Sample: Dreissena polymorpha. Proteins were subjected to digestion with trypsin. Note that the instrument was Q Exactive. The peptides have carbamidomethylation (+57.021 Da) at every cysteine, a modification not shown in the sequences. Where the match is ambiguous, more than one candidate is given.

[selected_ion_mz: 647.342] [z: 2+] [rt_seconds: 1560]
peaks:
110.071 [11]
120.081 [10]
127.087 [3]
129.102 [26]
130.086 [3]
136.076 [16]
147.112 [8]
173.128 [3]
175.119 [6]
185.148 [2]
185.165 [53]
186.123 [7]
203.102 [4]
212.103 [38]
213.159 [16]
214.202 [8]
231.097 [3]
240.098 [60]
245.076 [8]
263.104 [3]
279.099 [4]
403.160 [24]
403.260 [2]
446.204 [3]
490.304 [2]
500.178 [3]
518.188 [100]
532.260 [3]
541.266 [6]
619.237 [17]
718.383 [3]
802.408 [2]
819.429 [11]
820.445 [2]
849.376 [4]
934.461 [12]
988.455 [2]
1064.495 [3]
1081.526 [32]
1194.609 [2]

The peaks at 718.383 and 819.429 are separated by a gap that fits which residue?
The two peaks differ by 101.046; this matches threonine (T), residue mass 101.048.

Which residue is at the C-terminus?
The residue is lysine (K).

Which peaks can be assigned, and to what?
147.112 -> y(1) +K, 718.383 -> y(7), 819.429 -> y(8) +T, 934.461 -> y(9) +D, 1081.526 -> y(10) +F, 541.266 -> y(10)(2+), 1194.609 -> y(11) +I, 213.159 -> b(2) +VI, 129.102 -> y(1)-H2O, 130.086 -> y(1)-NH3, 802.408 -> y(8)-NH3, 1064.495 -> y(10)-NH3, 532.260 -> y(10)-H2O(2+), 185.165 -> a(2), 120.081 -> Imm-F

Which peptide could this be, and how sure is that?
* VIFDTNNSAGKK (confident, 99%)

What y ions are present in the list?
y1, y7, y8, y9, y10 and y11.